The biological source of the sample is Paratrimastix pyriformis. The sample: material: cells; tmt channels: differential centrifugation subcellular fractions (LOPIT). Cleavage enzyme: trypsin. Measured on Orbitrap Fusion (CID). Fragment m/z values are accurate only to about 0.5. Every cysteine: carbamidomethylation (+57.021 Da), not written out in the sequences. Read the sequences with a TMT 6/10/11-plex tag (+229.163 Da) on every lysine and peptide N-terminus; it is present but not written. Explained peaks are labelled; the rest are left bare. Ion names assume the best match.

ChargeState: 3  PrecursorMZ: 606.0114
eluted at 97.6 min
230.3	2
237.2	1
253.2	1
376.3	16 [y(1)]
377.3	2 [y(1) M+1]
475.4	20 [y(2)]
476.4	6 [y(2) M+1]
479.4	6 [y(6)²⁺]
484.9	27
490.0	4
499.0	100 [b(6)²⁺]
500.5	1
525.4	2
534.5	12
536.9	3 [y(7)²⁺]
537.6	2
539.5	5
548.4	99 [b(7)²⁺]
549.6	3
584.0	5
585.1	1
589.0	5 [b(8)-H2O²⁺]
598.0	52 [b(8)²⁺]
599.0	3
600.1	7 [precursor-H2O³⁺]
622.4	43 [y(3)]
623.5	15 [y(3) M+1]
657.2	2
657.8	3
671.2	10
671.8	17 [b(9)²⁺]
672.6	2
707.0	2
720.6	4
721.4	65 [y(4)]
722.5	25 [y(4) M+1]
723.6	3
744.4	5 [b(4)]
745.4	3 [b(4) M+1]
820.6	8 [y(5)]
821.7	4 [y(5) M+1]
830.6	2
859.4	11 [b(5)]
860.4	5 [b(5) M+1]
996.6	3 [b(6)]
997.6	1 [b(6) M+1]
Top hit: AQWEDHVVFVK, near certain
Mods: only the fixed ones | Chemical formula: C80[13C]8H132N18[15N]2O21 | Precursor error: +2.1 ppm | Share of listed intensity explained: 84% | Bond coverage: 7 of 10 | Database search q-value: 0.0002 | Source protein: Alpha-actinin A (PAPYR_10900, A0ABQ8U4V7) | Taxon: Paratrimastix pyriformis | Neutral mass: 1815.012 Da